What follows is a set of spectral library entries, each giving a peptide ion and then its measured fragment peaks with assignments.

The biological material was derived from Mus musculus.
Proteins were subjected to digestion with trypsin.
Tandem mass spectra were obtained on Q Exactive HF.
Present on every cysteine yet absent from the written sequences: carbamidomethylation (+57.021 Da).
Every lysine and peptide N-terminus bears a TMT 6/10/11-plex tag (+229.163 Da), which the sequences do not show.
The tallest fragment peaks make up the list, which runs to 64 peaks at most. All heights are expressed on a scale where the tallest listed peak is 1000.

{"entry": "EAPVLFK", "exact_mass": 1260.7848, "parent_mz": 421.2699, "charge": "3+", "masses": [523.35,376.28,230.17,430.25,331.22,120.08,136.08,444.30,291.17,178.09,626.37,359.21,686.41,527.30,146.06,598.38,174.06,289.16,245.17,531.29,175.12,416.31,489.36,544.37,402.26,160.08,586.41,303.22,115.09,272.14,636.43,418.21,301.22,227.18,447.31,241.13,558.38,273.16,287.19,204.14,102.06,173.15,241.08,386.26,526.37,183.15,188.16,331.25,255.11,313.21,195.08,426.29,313.24,110.07,610.29,176.16,158.09,248.18,213.09,175.16,375.27,522.34,288.13,186.15], "heights": [1000,878,682,503,367,297,278,233,219,212,175,173,164,155,136,122,120,119,117,105,95,86,86,86,82,82,81,71,69,67,66,62,57,54,51,47,46,46,44,44,43,42,39,38,38,37,35,34,34,33,33,33,31,31,31,30,30,28,27,27,27,26,26,25], "ann": ["y2","y1","tag ion","b2","a1","immonium F","","","","","b4","b1","","b3","","a4","","","","","","","","","a2","","","","","","y3","","","","","","","","","","immonium E","","","","","","","","","","","","","","","","","","","","","","",""]}
Reliability: 0.99

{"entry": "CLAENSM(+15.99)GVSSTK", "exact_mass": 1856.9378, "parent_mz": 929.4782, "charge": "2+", "masses": [230.17,390.20,376.28,897.48,703.37,574.32,503.29,657.40,651.39,362.21,817.41,477.32,1376.72,564.36,807.48,864.50,475.29,904.44,1044.50,890.52,561.30,1091.59,977.55,876.45,1636.83,188.16,1639.83,1291.67,1220.63,675.37,888.97,171.08,1143.57,175.12,688.87,173.15,746.41,831.54,1404.75,750.46,176.16,273.21,789.41,110.07,186.15,546.33,658.41,412.28,1635.83,317.20,1115.58,229.17,888.48,175.16,959.50,987.48,430.29,1156.66,301.24,816.42,618.40,447.31,1202.61,696.39], "heights": [1000,599,454,398,338,330,323,311,298,260,205,185,182,182,179,170,155,145,135,122,119,112,107,105,99,98,85,84,84,83,78,76,75,73,73,68,68,66,66,63,63,62,58,57,53,53,52,50,50,48,46,45,44,42,42,39,38,38,37,36,35,34,33,33], "ann": ["tag ion","b1","y1","precursor-CH4SO^2","b4","b3","b2","","y4","a1","b5","y2","","y3","y6","","a2","b6","b8-CH4SO","y7-CH4SO","","y9-CH4SO","y8-CH4SO","a6","","","","y11-CH4SO","y10-CH4SO","a4","","","b9-CH4SO","","","","","","y12-CH4SO","y5","","","a5","","","a3","","","","","","","","","","b7-CH4SO","","","","","","","",""]}
Reliability: 0.99

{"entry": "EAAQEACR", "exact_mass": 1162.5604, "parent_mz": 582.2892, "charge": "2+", "masses": [230.17,175.12,331.22,1006.45,629.35,1009.45,758.39,501.29,1005.45,832.38,289.16,158.09,1008.46,805.36,112.09,430.25,110.07,303.22,406.19,359.21,133.04,102.06,115.09,318.12,606.28,176.16,272.14,188.16,116.07,557.31,287.19,175.16,829.43,173.15,101.07,730.39,214.55,141.10,596.85,114.10,601.35,227.10,473.25,801.43,934.41,226.12,241.08,112.05,988.43,171.08,389.16,402.26,186.15,329.15,518.32,400.18,815.35,302.59,1004.47,358.23,212.10,200.10,315.18,259.20], "heights": [1000,579,338,323,271,257,241,239,234,228,225,224,218,208,198,184,182,170,165,154,138,132,132,125,122,111,103,102,100,96,93,92,91,90,87,84,82,76,71,70,68,68,67,66,65,60,54,40,38,37,35,35,34,34,33,32,32,31,31,31,30,30,30,29], "ann": ["tag ion","y1","a1","","b4","","b5","b3","","","","y1-NH3","","y7","immonium R-NH3","b2","","","y3","b1","immonium C(cam)","immonium E","","y2-NH3","","","","","","","","","b6","","immonium Q","a5","","","","","a4","","","a6","","","","","","","y3-NH3","a2","","AQE internal","","AAQE internal","","","","","","","",""]}
Reliability: 0.99

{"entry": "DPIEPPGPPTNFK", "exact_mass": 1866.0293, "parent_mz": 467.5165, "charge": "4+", "masses": [345.20,376.28,442.25,555.33,230.17,684.38,120.08,523.34,527.34,252.13,155.08,349.19,637.39,102.06,835.49,656.38,739.44,264.17,273.21,738.44,195.11,620.36,181.10,459.28,171.11,529.28,199.11,278.15,748.42,398.26,167.12,449.25,457.77,209.09,418.25,818.47,592.34,618.38,721.41,176.16,188.16,432.22,161.10,183.15,547.35,445.26,173.15,817.48,224.14,932.54,989.56,410.20,329.20,355.54,731.39,935.50,175.16,313.15,661.33,110.07,344.20,200.07,262.18,247.13], "heights": [1000,768,746,569,520,510,412,404,394,318,310,300,285,279,230,176,167,164,132,125,116,109,103,97,95,83,83,79,71,71,70,69,67,64,64,62,60,59,58,52,48,48,47,46,46,44,43,43,40,40,39,35,34,34,33,33,32,32,32,32,31,31,30,30], "ann": ["b1","y1","b2","b3","tag ion","b4","immonium F","y2","a3","PPG internal","PG internal","PPGP internal","y3","immonium E","y5","a4","","","","y4","PP internal","y3-NH3","PT-H2O internal","","PT-CO internal","","PT internal","","","","PP-CO internal","","y6-H2O^2","","y5^2","y5-NH3","y9^2","","y4-NH3","","","","","","","","","y5-H2O","","y6","y7","PPTN internal","","","","b7","","PTN internal","","","","","y2^2",""]}
Reliability: 0.99